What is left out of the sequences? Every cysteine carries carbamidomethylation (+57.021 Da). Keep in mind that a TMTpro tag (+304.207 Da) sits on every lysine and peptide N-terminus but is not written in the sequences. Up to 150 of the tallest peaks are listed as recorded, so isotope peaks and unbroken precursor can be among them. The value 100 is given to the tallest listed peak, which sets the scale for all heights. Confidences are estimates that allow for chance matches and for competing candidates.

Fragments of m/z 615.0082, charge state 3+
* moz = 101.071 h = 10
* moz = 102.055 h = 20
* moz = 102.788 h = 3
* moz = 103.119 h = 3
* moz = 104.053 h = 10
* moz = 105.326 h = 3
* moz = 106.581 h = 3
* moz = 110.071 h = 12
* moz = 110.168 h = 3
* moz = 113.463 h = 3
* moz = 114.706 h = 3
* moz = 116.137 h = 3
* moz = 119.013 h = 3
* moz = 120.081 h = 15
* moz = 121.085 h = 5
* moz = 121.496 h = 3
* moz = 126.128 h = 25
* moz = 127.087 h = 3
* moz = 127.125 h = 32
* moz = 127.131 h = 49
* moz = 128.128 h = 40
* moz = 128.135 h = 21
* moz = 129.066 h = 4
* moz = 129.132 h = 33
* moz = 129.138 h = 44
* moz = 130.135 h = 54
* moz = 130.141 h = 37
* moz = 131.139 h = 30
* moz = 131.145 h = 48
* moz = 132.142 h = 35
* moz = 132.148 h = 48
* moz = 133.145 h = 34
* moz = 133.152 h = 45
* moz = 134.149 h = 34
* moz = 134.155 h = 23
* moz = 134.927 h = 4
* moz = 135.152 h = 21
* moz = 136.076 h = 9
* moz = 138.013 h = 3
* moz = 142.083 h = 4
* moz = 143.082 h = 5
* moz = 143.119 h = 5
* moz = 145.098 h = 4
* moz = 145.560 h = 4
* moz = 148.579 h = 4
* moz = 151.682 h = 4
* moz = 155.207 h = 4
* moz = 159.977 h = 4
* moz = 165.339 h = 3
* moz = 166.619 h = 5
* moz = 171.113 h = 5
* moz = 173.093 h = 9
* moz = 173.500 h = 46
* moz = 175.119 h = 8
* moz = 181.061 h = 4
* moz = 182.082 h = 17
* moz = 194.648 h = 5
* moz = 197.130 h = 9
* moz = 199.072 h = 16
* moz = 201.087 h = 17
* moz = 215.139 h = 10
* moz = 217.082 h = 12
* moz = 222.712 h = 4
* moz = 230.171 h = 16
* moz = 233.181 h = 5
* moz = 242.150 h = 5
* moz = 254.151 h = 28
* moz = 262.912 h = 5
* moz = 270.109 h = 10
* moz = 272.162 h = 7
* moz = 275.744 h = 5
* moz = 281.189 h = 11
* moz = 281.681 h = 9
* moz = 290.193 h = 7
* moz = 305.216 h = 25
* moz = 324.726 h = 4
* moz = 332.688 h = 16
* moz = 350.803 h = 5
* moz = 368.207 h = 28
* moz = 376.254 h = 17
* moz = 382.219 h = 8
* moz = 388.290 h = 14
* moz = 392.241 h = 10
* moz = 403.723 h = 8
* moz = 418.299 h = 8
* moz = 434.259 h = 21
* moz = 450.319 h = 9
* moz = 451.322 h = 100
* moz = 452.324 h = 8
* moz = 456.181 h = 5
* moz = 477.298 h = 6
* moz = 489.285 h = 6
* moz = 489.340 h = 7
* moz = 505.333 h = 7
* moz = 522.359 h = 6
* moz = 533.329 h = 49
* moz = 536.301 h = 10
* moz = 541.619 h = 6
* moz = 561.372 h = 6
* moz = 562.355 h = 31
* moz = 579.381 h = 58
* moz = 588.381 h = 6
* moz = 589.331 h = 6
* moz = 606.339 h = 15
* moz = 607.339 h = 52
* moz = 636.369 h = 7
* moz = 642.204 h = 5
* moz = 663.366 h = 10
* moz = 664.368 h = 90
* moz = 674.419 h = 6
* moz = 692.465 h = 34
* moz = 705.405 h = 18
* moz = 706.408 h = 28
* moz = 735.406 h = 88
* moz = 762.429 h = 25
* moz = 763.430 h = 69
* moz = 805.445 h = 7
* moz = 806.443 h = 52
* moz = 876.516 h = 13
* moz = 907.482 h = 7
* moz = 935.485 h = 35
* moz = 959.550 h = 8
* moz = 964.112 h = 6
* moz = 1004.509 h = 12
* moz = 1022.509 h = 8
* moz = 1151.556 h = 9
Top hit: EVMAAESELQK
Probability correct: 99%
Elemental formula: C67[13C]14H137N15[15N]4O26S | Precursor mass error: -1.4 ppm | Share of listed intensity explained: 65% | Cleavages seen: 10 of 10 | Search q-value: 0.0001 | Protein: Protein DPCD (Dpcd, Q8BPA8) | Measured neutral mass: 1842.003 Da
Assigned peaks: y1 (451.322) | y2 (579.381) | y2(2+) (290.193) | y3 (692.465) | b1 (434.259) | b2 (533.329) | b3 (664.368) | b4 (735.406) | b5 (806.443) | b6 (935.485) | b7 (1022.509) | b8 (1151.556) | y2-H2O (561.372) | y2-NH3 (562.355) | y2-NH3(2+) (281.681) | b7-H2O (1004.509) | a2 (505.333) | a3 (636.369) | int. AA (143.082) | int. AE-CO (173.093) | int. ES-H2O (199.072) | int. AE (201.087) | int. ES (217.082) | int. LQ (242.150) | imm Q (101.071) | imm E (102.055) | imm M (104.053) | whole tag (305.216) | reporter ion (126.128) | reporter ion (127.125) | reporter ion (127.131) | reporter ion (128.128) | reporter ion (128.135) | reporter ion (129.132) | reporter ion (129.138) | reporter ion (130.135) | reporter ion (130.141) | reporter ion (131.139) | reporter ion (131.145) | reporter ion (132.142) | reporter ion (132.148) | reporter ion (133.145) | reporter ion (133.152) | reporter ion (134.149) | reporter ion (134.155) | reporter ion (135.152) | y1+i (452.324)

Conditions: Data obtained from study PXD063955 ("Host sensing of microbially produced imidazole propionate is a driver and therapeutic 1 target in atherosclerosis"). Taxonomy: Mus musculus. Peptides were generated by digestion with trypsin. Fragmentation: HCD; instrument: Orbitrap Fusion.